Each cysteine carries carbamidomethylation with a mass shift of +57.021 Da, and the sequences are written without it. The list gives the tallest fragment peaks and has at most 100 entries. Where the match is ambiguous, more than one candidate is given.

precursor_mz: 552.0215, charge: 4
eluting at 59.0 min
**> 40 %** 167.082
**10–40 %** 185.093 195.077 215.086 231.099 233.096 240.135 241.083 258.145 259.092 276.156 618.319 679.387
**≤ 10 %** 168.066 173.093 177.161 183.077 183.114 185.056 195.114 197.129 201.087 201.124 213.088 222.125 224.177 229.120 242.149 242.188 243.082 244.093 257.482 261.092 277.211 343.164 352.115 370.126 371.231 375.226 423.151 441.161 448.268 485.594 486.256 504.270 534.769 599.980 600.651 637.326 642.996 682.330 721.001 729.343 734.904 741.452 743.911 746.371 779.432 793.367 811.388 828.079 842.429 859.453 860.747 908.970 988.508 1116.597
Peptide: EMEEEAEKLKELQNEVEK
Assignment confidence: 0.99
Lower-ranked matches: none
Modifications: none; Precursor mass error: +2.3 ppm; Share of listed intensity explained: 32%; Cleavages seen: 12 of 17; Residues whose order the peaks leave open: E1-M2, K8-L9, E17-K18
Peak labels: {"y2": 276.156, "y3": 375.226, "y4": 504.270, "y5": 618.319, "y6": 746.371, "y7": 859.453, "y8": 988.508, "y9": 1116.597, "y11++": 679.387, "y12++": 743.911, "y13++": 779.432, "b2": 261.092, "y2-H2O": 258.145, "y4-H2O": 486.256, "y6-NH3": 729.343, "y7-NH3": 842.429, "y12-H2O++": 734.904, "b2-H2O": 243.082, "a2": 233.096, "internal NEV": 343.164, "internal EKL": 371.231}

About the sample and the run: Sample: Homo sapiens. Experimental condition: material: cultured colon cancer cells; method: Q Exactive LC-MS/MS. The protease used was trypsin. Acquired with HCD fragmentation.